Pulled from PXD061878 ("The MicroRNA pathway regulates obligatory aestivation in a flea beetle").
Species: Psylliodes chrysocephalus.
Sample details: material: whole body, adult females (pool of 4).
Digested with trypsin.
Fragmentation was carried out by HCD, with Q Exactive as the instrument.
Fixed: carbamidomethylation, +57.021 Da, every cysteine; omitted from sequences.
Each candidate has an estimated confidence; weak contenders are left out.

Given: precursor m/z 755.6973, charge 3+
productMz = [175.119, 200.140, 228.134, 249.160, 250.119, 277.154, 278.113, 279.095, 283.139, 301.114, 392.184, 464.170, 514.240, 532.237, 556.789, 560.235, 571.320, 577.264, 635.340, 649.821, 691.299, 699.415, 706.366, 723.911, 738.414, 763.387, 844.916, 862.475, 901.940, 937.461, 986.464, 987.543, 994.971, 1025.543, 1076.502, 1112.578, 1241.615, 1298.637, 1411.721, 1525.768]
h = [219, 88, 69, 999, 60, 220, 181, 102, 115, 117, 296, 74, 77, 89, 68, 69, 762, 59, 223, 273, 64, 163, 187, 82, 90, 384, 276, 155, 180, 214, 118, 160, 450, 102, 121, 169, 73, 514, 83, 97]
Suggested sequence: LYDANYNIGESYYKPALDR
Chance of being right: 0.99
PTMs: none | Molecular formula: C103H149N25O33 | Precursor error: -2.2 ppm | Matched intensity: 86% | Bonds covered: 15 of 18 | Protein match: Uncharacterized protein (PSYICH_LOCUS12260, A0A9P0GKL5) | Taxon: Psylliodes chrysocephalus | Neutral mass: 2264.070 Da | Order not fixed by the main ion series: P15-D18
Labelled peaks: [(175.119, "y1"), (200.140, "internal NI-CO"), (228.134, "internal NI"), (249.160, "a2"), (250.119, "internal NY-CO"), (277.154, "b2"), (278.113, "internal NY"), (301.114, "internal DAN"), (392.184, "b3"), (556.789, "y9^2"), (560.235, "b5-NH3"), (571.320, "y5"), (577.264, "b5"), (649.821, "y11^2"), (699.415, "y6"), (706.366, "y12^2"), (763.387, "y13^2"), (844.916, "y14^2"), (862.475, "y7"), (901.940, "y15^2"), (937.461, "y16^2"), (986.464, "y17-NH3^2"), (994.971, "y17^2"), (1025.543, "y8"), (1076.502, "y18^2"), (1112.578, "y9"), (1241.615, "y10"), (1298.637, "y11"), (1411.721, "y12"), (1525.768, "y13")]